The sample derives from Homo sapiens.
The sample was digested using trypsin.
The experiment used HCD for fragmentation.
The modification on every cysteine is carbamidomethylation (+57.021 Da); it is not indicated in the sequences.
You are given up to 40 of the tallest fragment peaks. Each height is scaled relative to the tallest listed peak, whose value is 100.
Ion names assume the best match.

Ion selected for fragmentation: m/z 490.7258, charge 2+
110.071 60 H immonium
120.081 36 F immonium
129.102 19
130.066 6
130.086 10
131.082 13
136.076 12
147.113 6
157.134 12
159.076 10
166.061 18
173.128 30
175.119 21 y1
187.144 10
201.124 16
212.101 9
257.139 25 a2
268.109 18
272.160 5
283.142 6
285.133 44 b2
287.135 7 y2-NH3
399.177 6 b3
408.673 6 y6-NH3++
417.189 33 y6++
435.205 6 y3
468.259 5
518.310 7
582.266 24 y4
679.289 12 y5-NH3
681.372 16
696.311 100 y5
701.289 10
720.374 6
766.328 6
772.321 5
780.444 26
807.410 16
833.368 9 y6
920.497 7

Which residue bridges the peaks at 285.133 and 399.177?
The residue matching the gap of 114.044 is asparagine (N), residue mass 114.043.

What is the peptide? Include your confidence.
#1 FHNFMER 99%

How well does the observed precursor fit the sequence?
Against the calculated m/z of 490.7240, the error is +3.7 ppm.

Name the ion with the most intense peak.
m/z 696.311 is identified as y5, representing the last 5 residues (NFMER), charge 1+.

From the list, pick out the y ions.
y1, y3, y4, y5 and y6.

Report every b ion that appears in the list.
b2 and b3.